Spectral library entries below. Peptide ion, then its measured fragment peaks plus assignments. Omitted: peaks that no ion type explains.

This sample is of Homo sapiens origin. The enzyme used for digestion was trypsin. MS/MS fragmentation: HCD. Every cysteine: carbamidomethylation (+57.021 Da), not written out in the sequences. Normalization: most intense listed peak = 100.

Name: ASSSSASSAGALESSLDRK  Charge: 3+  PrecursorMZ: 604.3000
- 129.102 59 "y1-18"
- 131.082 36 "a2"
- 147.113 26 "y1"
- 159.076 48 "b2"
- 228.098 42 "b3-18"
- 303.214 34 "y2"
- 315.128 27 "b4-18"
- 538.287 30 "y10^2"
- 538.789 35 "y10^2+i"
- 573.810 33 "y11^2"
- 617.325 33 "y12^2"
- 660.840 83 "y13^2"
- 696.357 100 "y14^2"
- 705.390 63 "y6"
- 739.868 74 "y15^2"
- 774.381 31 "y16-18^2"
- 783.385 78 "y16^2"
- 826.901 98 "y17^2"
- 834.430 69 "y7"
- 947.510 68 "y8"
- 1018.543 31 "y9"
- 1075.568 72 "y10"
- 1146.602 34 "y11"
- 1233.632 34 "y12"
Confidence: 99%